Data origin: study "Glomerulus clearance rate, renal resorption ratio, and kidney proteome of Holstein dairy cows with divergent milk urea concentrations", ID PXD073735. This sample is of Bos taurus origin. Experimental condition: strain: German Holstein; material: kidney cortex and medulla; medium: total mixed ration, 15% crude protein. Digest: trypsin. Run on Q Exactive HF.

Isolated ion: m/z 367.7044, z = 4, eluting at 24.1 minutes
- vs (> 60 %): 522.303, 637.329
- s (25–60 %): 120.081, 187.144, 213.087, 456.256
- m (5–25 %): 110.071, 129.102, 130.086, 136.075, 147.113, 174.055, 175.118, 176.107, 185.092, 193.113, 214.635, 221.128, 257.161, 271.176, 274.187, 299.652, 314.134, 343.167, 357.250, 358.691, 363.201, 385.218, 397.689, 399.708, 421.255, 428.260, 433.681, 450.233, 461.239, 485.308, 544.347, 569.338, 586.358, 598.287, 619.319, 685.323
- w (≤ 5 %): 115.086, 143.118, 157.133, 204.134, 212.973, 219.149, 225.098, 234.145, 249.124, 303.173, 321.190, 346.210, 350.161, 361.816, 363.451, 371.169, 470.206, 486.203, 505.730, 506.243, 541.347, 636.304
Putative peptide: LRDALTLSHDAQK (0.99)
Formula: C62H106N20O21
Monoisotopic mass: 1466.7841 Da
Mass error: +3.0 ppm
Backbone bonds with an ion: 9 of 12
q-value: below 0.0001
Protein's organism: Bos taurus
Fragment matches: y1 (147.113) | y3 (346.210) | y4 (461.239) | y5 (598.287) | y5^2 (299.652) | y6 (685.323) | y6^2 (343.167) | y7^2 (399.708) | y8^2 (450.233) | b3 (385.218) | b3^2 (193.113) | b4 (456.256) | b5 (569.338) | y1-H2O (129.102) | y1-NH3 (130.086) | y2-H2O (257.161) | a4 (428.260) | a5 (541.347) | prec-H2O^4 (363.201) | prec-NH3^4 (363.451) | imm. H (110.071)